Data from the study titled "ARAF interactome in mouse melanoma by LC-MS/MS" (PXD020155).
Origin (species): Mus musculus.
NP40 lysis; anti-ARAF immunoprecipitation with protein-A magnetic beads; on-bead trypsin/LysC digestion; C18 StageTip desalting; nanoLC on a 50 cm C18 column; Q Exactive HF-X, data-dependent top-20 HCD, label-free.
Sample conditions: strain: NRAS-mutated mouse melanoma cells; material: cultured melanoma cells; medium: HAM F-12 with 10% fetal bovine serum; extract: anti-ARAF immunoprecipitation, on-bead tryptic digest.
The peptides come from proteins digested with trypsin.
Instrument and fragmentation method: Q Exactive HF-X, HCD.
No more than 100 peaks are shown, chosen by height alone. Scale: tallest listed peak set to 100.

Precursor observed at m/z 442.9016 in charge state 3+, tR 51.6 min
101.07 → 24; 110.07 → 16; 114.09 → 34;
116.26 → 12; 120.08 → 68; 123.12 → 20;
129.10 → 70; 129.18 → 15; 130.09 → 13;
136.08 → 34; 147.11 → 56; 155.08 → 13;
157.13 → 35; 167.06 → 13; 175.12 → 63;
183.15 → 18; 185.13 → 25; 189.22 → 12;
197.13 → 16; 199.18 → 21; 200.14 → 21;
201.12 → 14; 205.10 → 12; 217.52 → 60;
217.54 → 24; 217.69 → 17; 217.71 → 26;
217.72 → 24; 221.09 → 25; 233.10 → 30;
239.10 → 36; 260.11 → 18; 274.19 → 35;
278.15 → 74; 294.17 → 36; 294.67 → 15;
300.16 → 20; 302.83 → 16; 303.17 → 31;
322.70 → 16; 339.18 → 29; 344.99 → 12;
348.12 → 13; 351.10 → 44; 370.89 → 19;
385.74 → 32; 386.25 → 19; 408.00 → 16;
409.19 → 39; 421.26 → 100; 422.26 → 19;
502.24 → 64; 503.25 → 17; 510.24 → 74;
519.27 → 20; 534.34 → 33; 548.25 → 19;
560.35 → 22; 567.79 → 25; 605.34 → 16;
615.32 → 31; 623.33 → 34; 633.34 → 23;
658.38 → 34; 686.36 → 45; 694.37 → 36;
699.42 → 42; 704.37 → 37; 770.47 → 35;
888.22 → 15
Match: EARYIAITMMK
Est. probability: 0.99
Lower-ranked matches: none found
Formula: C58H99N15O16S2
Error: -0.4 ppm
Explained intensity: 34%
Bond coverage: 6 of 10
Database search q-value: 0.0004
From protein: E3 ubiquitin-protein ligase MYCBP2 (Mycbp2, Q7TPH6)
Precursor neutral mass: 1325.683 Da
Order not shown by the fragments: E1-I5
Ions assigned: 129.10 [y1-H2O+], 130.09 [y1-NH3+], 136.08 [imm(Y)], 147.11 [y1+], 205.10 [y3++], 278.15 [y2+], 339.18 [b3-H2O+], 409.19 [y3+], 502.24 [b4-H2O+], 503.25 [b4-H2O+ M+1], 510.24 [y4+], 605.34 [a5+], 615.32 [b5-H2O+], 623.33 [y5+], 633.34 [b5+], 686.36 [b6-H2O+], 694.37 [y6+], 704.37 [b6+]